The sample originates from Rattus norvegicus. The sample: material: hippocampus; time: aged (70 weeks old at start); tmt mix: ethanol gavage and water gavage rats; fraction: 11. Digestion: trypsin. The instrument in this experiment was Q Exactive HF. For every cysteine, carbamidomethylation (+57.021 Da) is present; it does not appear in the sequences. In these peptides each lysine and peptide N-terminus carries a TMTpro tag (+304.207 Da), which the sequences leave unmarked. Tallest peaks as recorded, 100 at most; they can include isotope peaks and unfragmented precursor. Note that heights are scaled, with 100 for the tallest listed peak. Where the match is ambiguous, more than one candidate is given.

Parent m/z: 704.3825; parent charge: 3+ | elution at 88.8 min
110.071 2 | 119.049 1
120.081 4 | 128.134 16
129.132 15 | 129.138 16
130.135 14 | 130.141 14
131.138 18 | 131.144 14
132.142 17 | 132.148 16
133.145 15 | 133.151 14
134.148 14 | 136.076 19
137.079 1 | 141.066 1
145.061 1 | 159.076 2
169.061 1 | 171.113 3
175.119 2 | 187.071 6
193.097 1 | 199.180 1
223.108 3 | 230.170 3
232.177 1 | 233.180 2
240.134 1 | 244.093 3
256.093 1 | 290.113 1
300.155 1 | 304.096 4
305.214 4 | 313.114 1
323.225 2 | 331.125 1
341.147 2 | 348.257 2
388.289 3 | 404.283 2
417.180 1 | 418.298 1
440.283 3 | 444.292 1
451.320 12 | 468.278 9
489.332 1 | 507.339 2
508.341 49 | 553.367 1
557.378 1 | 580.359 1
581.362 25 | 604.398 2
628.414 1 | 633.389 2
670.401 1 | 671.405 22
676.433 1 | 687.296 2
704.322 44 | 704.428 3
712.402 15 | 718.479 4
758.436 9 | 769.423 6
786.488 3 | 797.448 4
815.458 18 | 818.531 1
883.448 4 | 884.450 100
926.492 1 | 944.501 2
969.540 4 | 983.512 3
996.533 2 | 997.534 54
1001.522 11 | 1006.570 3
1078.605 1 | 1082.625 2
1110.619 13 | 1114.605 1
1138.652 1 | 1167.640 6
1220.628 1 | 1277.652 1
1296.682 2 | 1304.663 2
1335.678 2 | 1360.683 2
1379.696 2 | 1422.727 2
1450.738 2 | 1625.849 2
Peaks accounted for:
- b5, 884.450
- b6, 997.534
- y2, 508.341
- b2, 581.362
- y3, 671.405
- imm(Y), 136.076
- reporter, 131.138
- y5, 815.458
- reporter, 132.142
- reporter, 132.148
- reporter, 128.134
- reporter, 129.138
- b3, 712.402
- reporter, 133.145
- reporter, 129.132
- reporter, 130.141
- reporter, 131.144
- reporter, 130.135
- reporter, 133.151
- reporter, 134.148
- b7, 1110.619
- y1, 451.320
- y7, 1001.522
- y4, 758.436
- b1, 468.278
- int(GE), 187.071
- b4, 769.423
- b8, 1167.640
- intact tag, 305.214
- a6, 969.540
- int(MGD), 304.096
- y5-H2O, 797.448
- a1, 440.283
- int(GEG), 244.093
- y7-H2O, 983.512
- int(LG), 171.113
- int(GE-CO), 159.076
- y6, 944.501
- b11-H2O, 1422.727
- y13-H2O, 1625.849
- a7, 1082.625
- b9, 1296.682
- int(GS), 145.061
- int(LGE), 300.155
- imm(Y) M+1, 137.079
- int(GE-H2O), 169.061
- y8, 1114.605
- int(GEGS), 331.125
- y6-H2O, 926.492
- int(LMGD), 417.180
- a2, 553.367
Sequence: YLMGDLLGEGSYGK
Match confidence: almost certain
Modified residues: only the fixed ones
Formula: C83[13C]14H153N17[15N]4O28S
Monoisotopic mass: 2110.1266 Da
Intensity explained: 82%
Protein: Serine/threonine-protein kinase STK11 (Stk11, D4AE59)
Protein positions: 49-62
Protein's organism: Rattus norvegicus